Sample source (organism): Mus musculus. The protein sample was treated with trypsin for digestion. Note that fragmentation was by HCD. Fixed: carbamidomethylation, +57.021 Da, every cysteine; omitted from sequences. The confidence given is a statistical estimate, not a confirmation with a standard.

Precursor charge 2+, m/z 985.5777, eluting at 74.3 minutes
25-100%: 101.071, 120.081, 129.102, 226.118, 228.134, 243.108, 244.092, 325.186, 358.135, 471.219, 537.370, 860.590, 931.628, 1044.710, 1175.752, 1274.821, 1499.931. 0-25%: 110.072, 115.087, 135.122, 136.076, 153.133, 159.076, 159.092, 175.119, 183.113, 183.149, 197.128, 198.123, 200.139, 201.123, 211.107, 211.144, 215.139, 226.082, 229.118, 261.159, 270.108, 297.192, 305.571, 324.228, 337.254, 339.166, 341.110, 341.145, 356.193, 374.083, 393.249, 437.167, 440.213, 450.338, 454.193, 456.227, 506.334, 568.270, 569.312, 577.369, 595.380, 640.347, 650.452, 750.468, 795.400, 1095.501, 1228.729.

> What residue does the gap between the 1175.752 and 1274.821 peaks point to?
The residue mass of valine (V) is 99.068, which matches the gap of 99.069.

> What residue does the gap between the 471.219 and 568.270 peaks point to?
The spacing of 97.051 matches proline (P), whose residue mass is 97.053.

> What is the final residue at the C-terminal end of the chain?
That is lysine (K).

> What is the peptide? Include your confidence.
INQDPQVMLAPLISIALK(+6.02)
Confidence: high

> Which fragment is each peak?
860.590 is y8, 226.118 is int(PQ), 1175.752 is y11, 228.134 is b2, 931.628 is y9, 325.186 is int(PQV), 358.135 is int(NQD), 1044.710 is y10, 101.071 is imm. Q, 471.219 is b4, 537.370 is y5, 244.092 is int(QD), 1274.821 is y12, 243.108 is int(NQ), 1499.931 is y14, 456.227 is int(PQVM), 341.145 is int(QDP), 337.254 is y3, 135.122 is y1-H2O, 356.193 is b3, 595.380 is int(PLISIA), 640.347 is int(PQVMLA), 183.113 is int(IS-H2O), 440.213 is int(DPQV), 454.193 is b4-NH3, 211.144 is int(PL), 153.133 is y1, 200.139 is a2, 324.228 is int(PLI), 450.338 is y4, 211.107 is b2-NH3, 569.312 is int(PQVML), 201.123 is int(IS), 183.149 is int(PL-CO), 750.468 is y14 2+, 339.166 is b3-NH3, 795.400 is b7, 650.452 is y6, 198.123 is int(PQ-CO), 568.270 is b5

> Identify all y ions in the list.
y1, y3, y4, y5, y6, y8, y9, y10, y11, y12 and y14.

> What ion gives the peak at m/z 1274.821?
m/z 1274.821 is y12: the last 12 residues (VMLAPLISIALK), charge 1+.